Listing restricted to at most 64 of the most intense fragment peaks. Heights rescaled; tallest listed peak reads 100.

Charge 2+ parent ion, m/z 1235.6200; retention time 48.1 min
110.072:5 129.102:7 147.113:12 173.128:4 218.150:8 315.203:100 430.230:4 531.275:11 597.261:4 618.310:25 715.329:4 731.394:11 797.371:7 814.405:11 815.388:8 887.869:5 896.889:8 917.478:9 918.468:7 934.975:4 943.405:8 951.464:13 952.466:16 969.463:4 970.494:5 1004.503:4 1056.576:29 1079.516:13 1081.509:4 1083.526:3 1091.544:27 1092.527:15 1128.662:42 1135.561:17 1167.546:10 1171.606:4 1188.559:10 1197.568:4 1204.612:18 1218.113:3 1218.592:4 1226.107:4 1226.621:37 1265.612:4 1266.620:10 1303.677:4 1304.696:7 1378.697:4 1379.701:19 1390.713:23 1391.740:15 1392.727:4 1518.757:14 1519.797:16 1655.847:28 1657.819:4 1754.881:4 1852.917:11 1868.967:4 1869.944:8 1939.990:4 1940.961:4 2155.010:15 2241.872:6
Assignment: SISNQANVHQSVISSWLSTDPAK isolated at M+1 (confidence 70%) / SISNQ[Deamidated]ANVHQSVISSWLSTDPAK (confidence 10%) / SISN[Deamidated]QANVHQSVISSWLSTDPAK (confidence 5%)
Protein: Nucleoporin Nup43 (NUP43, Q8NFH3)
Protein's organism: Homo sapiens
Labelled peaks, taking the likeliest candidate:
* 315.20 = y3
* 1226.62 = precursor-17^2
* 1655.85 = y15
* 1091.54 = y10
* 618.31 = y6
* 1390.71 = y13
* 1379.70 = b13 iso1
* 1204.61 = y11
* 952.47 = b9 iso1
* 2155.01 = b20
* 1518.76 = y14
* 951.46 = b9
* 1079.52 = b10
* 147.11 = y1
* 731.39 = y7
* 814.41 = b8
* 531.28 = y5
* 1266.62 = b12 iso1
* 917.48 = y8
* 218.15 = y2
* 129.10 = y1-18
* 797.37 = b8-17
* 110.07 = imm. H
* 970.49 = y18^2
* 430.23 = y4
* 1868.97 = y17
* 1378.70 = b13
* 1303.68 = y12
* 1265.61 = b12
* 1226.11 = precursor-18^2
* 173.13 = a2
* 1754.88 = y16
* 1004.50 = y9
* 934.98 = y17^2
* 1939.99 = y18
* 715.33 = b7

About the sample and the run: Species: Homo sapiens. The data were collected using HCD fragmentation.